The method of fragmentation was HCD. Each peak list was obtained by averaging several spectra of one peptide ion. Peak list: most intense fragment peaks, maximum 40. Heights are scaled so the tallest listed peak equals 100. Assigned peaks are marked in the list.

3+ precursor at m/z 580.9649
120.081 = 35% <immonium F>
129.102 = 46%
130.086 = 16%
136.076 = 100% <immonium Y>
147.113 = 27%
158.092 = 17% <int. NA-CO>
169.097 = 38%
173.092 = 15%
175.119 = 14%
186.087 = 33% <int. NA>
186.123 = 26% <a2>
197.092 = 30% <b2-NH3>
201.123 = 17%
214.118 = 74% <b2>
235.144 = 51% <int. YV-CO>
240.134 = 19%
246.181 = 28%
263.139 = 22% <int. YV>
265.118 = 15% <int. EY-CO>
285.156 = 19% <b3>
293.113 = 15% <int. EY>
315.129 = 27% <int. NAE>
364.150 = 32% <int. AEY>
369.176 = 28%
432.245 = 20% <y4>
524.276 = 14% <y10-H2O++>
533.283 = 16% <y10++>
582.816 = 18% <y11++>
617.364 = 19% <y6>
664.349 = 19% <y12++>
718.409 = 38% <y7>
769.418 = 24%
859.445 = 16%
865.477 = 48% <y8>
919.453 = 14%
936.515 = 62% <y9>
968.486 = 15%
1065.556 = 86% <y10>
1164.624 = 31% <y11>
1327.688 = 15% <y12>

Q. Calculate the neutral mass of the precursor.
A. That works out to 1739.873 Da: (m/z − 1.00728) × 3.

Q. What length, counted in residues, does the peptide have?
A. Residues: 16.

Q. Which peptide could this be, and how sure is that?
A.
- VNAEYVEAFTKGEVKG (prob. 99%)

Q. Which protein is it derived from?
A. ATP synthase subunit alpha (atpA, P0ABB0), residues 304 to 319.

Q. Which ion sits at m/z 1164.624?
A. The signal at m/z 1164.624 is annotated y11: the last 11 residues (VEAFTKGEVKG), charge 1+.